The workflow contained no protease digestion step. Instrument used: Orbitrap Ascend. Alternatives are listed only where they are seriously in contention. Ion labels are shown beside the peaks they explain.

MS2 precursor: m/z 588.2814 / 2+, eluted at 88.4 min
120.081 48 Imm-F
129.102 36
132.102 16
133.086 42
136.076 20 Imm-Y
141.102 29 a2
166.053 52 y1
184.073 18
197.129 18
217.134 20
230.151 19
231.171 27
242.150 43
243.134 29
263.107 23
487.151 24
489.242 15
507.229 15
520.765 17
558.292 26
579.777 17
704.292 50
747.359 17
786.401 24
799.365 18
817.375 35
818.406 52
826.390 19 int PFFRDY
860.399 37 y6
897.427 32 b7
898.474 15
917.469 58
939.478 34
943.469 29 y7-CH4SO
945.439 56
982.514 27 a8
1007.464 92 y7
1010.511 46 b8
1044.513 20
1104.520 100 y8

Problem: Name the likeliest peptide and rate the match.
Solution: APFFRDYIM(+15.99), probability 99%

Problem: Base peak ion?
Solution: The ion at m/z 1104.520 is y8, corresponding to the last 8 residues (PFFRDYIM), charge 1+.

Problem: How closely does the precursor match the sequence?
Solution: A theoretical m/z of 588.2813 puts the error at +0.1 ppm.

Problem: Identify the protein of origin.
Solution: 2-acylglycerol O-acyltransferase 2 (MOGAT2, Q3SYC2), residues 148 to 156.